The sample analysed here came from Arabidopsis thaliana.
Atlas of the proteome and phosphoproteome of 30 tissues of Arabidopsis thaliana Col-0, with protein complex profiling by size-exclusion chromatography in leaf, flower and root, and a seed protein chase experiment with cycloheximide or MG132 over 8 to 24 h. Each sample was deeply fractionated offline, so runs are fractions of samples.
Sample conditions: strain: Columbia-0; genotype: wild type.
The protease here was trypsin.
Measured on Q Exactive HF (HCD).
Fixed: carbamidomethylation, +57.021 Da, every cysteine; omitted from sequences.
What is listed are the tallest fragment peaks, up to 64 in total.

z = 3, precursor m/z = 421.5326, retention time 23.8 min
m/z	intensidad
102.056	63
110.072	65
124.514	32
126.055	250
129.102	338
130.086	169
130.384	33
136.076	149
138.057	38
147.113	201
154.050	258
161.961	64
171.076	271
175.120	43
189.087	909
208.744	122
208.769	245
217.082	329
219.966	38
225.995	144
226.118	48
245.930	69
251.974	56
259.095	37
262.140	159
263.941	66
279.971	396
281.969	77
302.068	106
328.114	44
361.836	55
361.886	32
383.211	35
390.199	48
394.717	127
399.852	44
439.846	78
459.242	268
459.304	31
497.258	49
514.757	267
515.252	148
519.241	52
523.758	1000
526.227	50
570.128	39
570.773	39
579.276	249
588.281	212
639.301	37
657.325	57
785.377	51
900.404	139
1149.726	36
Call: SEEERIEQDK
Certainty: firm
Molecular formula: C50H83N15O23 | Precursor mass error: -2.1 ppm | Explained intensity: 58% | Bonds covered: 8 of 9 | Order taken from the database: R5-I6
Peak assignments: 147.113 y1; 262.140 y2; 390.199 y3; 519.241 y4; 394.717 y6^2; 459.242 y7^2; 523.758 y8^2; 588.281 y9^2; 217.082 b2; 129.102 y1-H2O; 130.086 y1-NH3; 514.757 y8-H2O^2; 515.252 y8-NH3^2; 579.276 y9-H2O^2; 328.114 b3-H2O; 189.087 a2; 259.095 internal-EE; 102.056 imm(E)